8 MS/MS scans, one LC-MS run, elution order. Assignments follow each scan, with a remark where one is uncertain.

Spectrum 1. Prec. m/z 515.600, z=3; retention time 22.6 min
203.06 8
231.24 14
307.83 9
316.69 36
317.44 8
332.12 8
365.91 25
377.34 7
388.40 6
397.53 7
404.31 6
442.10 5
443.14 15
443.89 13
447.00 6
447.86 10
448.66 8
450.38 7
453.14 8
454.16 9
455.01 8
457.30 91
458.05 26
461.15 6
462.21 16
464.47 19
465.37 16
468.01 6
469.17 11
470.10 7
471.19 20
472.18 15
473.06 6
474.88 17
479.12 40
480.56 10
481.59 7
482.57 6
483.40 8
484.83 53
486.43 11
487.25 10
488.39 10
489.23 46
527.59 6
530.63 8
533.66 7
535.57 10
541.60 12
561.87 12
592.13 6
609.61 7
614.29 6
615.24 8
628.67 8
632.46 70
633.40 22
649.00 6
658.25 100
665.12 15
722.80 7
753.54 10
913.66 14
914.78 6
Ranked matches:
1) TEVRPGLC(+57.02)PATSTR [high]
Calculated mass: 1543.7777 Da
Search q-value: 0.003
Fragment annotation:
y12++	658.25
b8++	457.30
y6+	632.46
y6++	316.69
y6+ isotope	633.40
y4+	464.47
b8+	913.66
b2+	231.24
b10++	541.60
b4+	486.43
y5+	535.57
b7+	753.54
y10++	530.63
b7++	377.34
b11++	592.13
y12-H2O++	649.00
b8+ isotope	914.78

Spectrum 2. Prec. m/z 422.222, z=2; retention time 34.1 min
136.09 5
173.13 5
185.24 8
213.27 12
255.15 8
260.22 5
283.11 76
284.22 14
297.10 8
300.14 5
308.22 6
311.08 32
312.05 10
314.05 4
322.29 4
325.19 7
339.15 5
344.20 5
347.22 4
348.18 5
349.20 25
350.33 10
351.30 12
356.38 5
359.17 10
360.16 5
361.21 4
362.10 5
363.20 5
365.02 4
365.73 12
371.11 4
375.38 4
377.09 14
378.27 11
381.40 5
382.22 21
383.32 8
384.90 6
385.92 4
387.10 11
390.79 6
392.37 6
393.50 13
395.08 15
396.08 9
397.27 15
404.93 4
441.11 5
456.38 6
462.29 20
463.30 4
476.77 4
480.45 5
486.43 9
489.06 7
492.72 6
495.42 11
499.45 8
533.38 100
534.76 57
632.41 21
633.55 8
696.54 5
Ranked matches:
1) FYAISSR [low]
2) FYALSSR [low]
Fragment annotation, taking the likeliest candidate:
y5+	533.38
a2+	283.11
b2+	311.08
y3+	349.20
b3+	382.22
y4+	462.29
b4+	495.42
imm Y	136.09
y4+ isotope	463.30

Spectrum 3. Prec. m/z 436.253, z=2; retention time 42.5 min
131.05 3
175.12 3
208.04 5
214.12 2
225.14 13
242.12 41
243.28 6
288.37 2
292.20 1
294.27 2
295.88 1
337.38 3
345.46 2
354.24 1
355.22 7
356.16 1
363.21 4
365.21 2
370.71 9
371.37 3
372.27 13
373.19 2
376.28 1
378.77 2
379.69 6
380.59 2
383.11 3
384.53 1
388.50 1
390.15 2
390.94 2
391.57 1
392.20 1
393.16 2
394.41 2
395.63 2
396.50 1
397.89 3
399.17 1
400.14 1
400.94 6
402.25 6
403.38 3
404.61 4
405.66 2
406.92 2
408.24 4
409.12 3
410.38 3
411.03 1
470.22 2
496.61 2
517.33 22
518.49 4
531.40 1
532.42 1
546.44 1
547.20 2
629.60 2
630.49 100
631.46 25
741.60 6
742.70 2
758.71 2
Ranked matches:
1) LQLN(+0.98)NLR [high]
Calculated mass: 870.4923 Da
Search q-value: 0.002
Fragment annotation:
y5+	630.49
b2+	242.12
y5+ isotope	631.46
y4+	517.33
b2-NH3+	225.14
b3+	355.22
y3+	402.25
y6++	379.69
y4+ isotope	518.49
y1+	175.12
a2+	214.12
b4+	470.22
b3+ isotope	356.16

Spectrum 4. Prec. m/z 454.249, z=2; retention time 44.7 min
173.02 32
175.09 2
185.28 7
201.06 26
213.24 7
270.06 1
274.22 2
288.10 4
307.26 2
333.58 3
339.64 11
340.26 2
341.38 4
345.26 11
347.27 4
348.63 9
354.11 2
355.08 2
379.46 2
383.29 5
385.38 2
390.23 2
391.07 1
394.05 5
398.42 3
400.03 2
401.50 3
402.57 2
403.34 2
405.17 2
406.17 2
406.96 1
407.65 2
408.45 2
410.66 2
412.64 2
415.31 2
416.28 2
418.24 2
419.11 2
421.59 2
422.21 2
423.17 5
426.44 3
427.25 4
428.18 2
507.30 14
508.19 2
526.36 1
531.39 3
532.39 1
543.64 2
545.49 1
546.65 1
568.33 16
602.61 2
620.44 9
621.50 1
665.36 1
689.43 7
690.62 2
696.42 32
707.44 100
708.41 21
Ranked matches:
1) SLSIC(+57.02)SLK [high]
Calculated mass: 906.4845 Da
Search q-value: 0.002
Fragment annotation:
y6+	707.44
a2+	173.02
b2+	201.06
y6+ isotope	708.41
y4+	507.30
y6-H2O++	345.26
y5+	620.44
y6-H2O+	689.43
b4-H2O+	383.29
b3+	288.10
y3+	347.27
y4+ isotope	508.19
y6-H2O+ isotope	690.62
y5+ isotope	621.50

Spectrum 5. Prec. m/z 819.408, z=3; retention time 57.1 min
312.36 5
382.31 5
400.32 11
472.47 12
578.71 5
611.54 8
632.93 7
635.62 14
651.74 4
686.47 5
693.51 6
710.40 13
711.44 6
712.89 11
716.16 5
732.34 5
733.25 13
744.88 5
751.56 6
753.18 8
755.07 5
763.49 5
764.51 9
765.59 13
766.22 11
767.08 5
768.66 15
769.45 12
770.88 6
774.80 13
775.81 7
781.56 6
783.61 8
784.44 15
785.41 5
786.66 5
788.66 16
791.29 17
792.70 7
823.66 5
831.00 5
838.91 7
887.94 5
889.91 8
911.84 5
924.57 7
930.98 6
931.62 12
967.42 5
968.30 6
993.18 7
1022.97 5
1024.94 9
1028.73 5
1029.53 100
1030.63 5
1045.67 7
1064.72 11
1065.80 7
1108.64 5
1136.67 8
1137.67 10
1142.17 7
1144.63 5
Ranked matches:
1) SPGSAPVTVIYNNNN(+0.98)RPSDIPSR [very low]
2) SPGSAPVTVIYN(+0.98)NNNRPSDIPSR [very low]
3) SPGSAPVTVIYNN(+0.98)NNRPSDIPSR [very low]
4) SPGSAPVTVIYNNN(+0.98)NRPSDIPSR [very low]
Fragment annotation, taking the likeliest candidate:
y11++	635.62
y13++	774.80
b15++ or y13-H2O++	765.59
y19+++	710.40
y4+	472.47
b5+	400.32
y19++	1064.72
y21++	1136.67
b19++	993.18
y16++	930.98
y14++	831.00

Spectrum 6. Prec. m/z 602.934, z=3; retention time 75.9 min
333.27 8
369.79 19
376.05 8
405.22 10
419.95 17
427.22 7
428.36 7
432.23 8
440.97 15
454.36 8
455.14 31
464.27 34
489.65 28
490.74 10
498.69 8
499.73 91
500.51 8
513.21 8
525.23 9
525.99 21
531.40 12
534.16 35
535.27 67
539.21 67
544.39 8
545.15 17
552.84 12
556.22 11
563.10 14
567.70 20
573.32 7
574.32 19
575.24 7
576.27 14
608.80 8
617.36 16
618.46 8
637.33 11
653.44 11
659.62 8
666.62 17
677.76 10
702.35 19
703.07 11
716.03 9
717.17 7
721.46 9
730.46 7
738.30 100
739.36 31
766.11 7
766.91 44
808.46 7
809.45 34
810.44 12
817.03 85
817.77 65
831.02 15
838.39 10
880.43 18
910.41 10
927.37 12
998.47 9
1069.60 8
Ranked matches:
1) TATGAVEDSAAAFGNSWK with an aluminium ion in place of three protons (+23.958 Da) (unlocalised) [fairly high]
Fragment annotation:
y6+	738.30
b11++	499.73
b12++	535.27
y16++	817.77
y4+	534.16
b10++	464.27
y7+	809.45
y6+ isotope	739.36
b10-H2O++	455.14
y6++	369.79
y8+	880.43
b17++	831.02
y8++	440.97
b10+	927.37
y7+ isotope	810.44
b14++	637.33
y7++	405.22
b11+	998.47
b13++	608.80
y2+	333.27
y5-H2O+	573.32

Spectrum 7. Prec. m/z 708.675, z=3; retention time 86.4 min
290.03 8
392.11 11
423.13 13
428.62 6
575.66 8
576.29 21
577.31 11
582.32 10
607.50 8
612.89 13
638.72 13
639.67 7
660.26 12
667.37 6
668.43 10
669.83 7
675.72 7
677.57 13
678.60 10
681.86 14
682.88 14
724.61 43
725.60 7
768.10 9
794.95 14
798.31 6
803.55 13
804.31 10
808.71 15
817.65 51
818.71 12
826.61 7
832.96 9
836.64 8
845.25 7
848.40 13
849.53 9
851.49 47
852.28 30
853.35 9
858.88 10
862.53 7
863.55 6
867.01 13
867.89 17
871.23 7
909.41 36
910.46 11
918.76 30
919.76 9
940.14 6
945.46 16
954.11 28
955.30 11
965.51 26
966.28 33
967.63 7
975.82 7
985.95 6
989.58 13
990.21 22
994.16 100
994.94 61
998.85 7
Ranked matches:
1) HGLDNYRGYSLGNWVCAAK [high]
Calculated mass: 2123.0007 Da
Fragment annotation:
y18++	994.16
b14++	817.65
y15++	851.49
b13++	724.61
y16++ or b16-H2O++	909.41
b16++	918.76
b17++	954.11
y17++	965.51
b15++	867.01
b18++	989.58
b4+	423.13
b11++	638.72
y8+	848.40
b16+++	612.89
b18+++ or y6-NH3+	660.26
y4+	392.11
b10++	582.32
y8+ isotope	849.53
b12++	667.37
b7++	428.62

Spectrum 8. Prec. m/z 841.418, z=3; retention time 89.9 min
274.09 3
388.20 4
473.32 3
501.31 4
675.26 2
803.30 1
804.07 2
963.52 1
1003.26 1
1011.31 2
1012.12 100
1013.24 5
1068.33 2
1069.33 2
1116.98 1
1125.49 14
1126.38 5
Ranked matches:
1) LC(+57.02)NIPC(+57.02)SALLSSDITASVNC(+57.02)AKK [low]
Fragment annotation:
y21++ or b10-NH3+	1125.49
b3+	388.20
b4+	501.31
a4+	473.32
b2+	274.09
y20++	1068.33

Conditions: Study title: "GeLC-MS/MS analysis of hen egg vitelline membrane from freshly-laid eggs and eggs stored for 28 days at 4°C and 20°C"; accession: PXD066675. Sampled organism(s): Gallus gallus. Conditions of this sample: strain: Lohmann Tradition laying hens; material: egg vitelline membrane; time: 28 days storage; treatment: storage at 4 °C. enzyme=trypsin. Acquired on LTQ Orbitrap Velos. Fragment m/z values are accurate only to about 0.5.